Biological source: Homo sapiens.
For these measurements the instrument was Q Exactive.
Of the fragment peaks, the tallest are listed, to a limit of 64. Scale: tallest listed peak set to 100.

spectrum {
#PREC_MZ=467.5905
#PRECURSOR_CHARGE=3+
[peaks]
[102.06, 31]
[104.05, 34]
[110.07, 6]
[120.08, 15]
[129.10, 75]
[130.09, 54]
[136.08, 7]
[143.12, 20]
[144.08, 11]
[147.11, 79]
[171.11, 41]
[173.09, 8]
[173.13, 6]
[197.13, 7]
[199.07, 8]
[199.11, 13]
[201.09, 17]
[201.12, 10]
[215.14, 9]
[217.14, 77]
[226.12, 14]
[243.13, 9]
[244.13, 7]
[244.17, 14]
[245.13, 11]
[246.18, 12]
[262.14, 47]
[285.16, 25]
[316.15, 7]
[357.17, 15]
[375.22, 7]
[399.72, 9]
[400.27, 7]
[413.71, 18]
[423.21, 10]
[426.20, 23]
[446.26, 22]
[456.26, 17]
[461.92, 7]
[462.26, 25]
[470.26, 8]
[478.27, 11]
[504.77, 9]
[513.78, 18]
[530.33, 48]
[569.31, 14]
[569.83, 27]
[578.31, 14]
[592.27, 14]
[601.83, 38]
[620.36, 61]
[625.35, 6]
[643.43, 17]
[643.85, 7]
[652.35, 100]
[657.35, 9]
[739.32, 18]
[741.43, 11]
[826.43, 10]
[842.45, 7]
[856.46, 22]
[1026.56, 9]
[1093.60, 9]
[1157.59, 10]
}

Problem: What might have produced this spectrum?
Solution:
#1 PTNRPM[Oxidation]LISLDK, high

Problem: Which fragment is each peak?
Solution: y1 (147.11); y2 (262.14); y3 (375.22); y4 (462.26); y10²⁺ (601.83); y11²⁺ (652.35); b2 (199.11); b6²⁺ (357.17); b7 (826.43); b7²⁺ (413.71); b8²⁺ (470.26); y1-H2O (129.10); y1-NH3 (130.09); y2-H2O (244.13); y10-CH4SO²⁺ (569.83); y11-CH4SO²⁺ (620.36); b9-H2O²⁺ (504.77); a2 (171.11); a3 (285.16); precursor-CH4SO³⁺ (446.26); precursor-NH3³⁺ (461.92); internal-IS-CO (173.13); internal-IS (201.12); internal-SLD (316.15); imm. M (104.05)

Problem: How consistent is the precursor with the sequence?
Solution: We calculate m/z 467.5904, so the error is +0.2 ppm.

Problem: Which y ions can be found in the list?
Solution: y1, y2, y3, y4, y10 and y11.

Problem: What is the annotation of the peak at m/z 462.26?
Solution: m/z 462.26 corresponds to y4, i.e. the last 4 residues (SLDK), charge 1+.